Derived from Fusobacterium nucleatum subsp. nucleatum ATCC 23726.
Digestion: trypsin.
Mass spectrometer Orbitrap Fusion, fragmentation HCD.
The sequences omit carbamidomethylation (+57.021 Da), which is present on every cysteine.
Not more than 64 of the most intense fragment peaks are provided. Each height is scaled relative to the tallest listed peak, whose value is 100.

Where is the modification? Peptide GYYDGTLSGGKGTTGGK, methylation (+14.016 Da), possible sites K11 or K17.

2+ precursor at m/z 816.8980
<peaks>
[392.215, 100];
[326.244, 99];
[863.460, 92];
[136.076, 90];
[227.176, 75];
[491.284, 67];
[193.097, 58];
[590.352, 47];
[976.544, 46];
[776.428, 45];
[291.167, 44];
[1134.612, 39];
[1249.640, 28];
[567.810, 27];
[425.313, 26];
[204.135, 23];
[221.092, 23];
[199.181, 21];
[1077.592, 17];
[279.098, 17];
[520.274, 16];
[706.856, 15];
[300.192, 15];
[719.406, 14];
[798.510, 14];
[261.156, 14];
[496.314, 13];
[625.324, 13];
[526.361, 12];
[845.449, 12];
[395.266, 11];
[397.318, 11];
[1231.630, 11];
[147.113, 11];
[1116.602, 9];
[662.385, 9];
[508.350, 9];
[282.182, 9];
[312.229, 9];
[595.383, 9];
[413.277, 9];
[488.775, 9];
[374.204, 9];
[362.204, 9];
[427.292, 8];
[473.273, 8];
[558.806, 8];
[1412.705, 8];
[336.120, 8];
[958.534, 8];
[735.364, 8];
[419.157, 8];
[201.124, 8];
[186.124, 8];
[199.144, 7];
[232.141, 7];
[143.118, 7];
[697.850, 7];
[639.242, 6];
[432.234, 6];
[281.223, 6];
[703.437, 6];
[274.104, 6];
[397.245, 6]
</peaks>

With the modification on K11 there is a fit to y2+ at 204.135, y3+ at 261.156 and y6+ at 520.274; with it on K17 there is not. K11 is the site: GYYDGTLSGGK[Methyl]GTTGGK.

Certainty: 90%
Fragment annotation: 136.08 immonium Y; 147.11 y1+; 186.12 y2-H2O+; 193.10 a2+; 201.12 int LS; 204.14 y2+; 221.09 b2+; 261.16 y3+; 274.10 int DGT; 279.10 int YD; 336.12 int YDG; 362.20 y4+; 432.23 y10++; 488.78 y11++; 520.27 y6+; 558.81 y13-H2O++; 567.81 y13++; 625.32 y14++; 639.24 b6-H2O+; 662.39 y7+; 697.85 y15-H2O++; 706.86 y15++; 719.41 y8+; 776.43 y9+; 845.45 y10-H2O+; 863.46 y10+; 958.53 y11-H2O+; 976.54 y11+; 1077.59 y12+; 1116.60 y13-H2O+; 1134.61 y13+; 1231.63 y14-H2O+; 1249.64 y14+; 1412.71 y15+